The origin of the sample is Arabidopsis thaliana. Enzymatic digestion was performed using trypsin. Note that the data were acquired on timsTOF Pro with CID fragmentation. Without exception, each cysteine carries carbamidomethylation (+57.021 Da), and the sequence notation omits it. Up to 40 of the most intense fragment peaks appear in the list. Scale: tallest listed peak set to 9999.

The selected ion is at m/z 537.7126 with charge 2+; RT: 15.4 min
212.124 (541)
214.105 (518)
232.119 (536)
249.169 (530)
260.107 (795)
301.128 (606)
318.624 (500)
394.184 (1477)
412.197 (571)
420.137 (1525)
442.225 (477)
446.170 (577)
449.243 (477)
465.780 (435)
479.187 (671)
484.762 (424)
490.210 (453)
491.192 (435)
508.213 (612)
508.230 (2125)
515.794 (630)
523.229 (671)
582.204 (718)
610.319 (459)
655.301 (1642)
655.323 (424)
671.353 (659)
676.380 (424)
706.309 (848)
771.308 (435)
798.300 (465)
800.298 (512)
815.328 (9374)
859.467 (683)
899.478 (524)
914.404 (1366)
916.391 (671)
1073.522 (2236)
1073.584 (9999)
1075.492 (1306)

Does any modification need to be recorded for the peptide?
No modifications to list.

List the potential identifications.
- CVCFNCSK - 98%

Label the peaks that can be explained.
ion	m/z
b2	260.107
b3	420.137
y4-H2O	490.210
y4-NH3	491.192
y4	508.213
y6-NH3	798.300
y6	815.328
y7	914.404

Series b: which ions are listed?
b2 and b3.

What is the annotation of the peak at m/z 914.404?
Ion: y7. m/z: 914.404. Corresponds to the last 7 residues (VCFNCSK), charge 1+.